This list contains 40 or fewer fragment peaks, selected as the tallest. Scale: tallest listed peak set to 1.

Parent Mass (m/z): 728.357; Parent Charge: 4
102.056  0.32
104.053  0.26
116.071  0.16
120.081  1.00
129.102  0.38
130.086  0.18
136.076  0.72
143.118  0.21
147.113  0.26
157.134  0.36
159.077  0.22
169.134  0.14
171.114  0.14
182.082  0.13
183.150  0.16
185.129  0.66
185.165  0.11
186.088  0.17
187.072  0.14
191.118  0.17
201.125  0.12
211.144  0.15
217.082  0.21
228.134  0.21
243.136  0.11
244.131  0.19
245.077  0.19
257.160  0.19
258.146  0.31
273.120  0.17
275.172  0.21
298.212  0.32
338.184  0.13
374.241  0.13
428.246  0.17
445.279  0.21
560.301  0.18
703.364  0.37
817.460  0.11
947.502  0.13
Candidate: LALVSGVFAESGQNASSTDEMLE(me)DAVQK 35%
Measured neutral mass: 2909.399 Da
Peak assignments: {"y1": 147.113, "y2": 275.172, "y3": 374.241, "y4": 445.279, "y5": 560.301, "y6": 703.364, "b2": 185.129, "b3": 298.212, "y1-H2O": 129.102, "y1-NH3": 130.086, "y2-H2O": 257.160, "y2-NH3": 258.146, "a2": 157.134, "int AV-CO": 143.118, "int AS": 159.077, "int AV": 171.114, "int GQ": 186.088, "int DA": 187.072, "int ES": 217.082, "int VQ": 228.134, "int VSG": 244.131, "int DE": 245.077, "int SGQ": 273.120, "imm E": 102.056, "imm M": 104.053, "imm F": 120.081}

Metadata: The sample originates from Bacillus subtilis subsp. subtilis str. 168. Sample details: strain: 168. The peptides come from proteins digested with trypsin. The instrument was Q Exactive.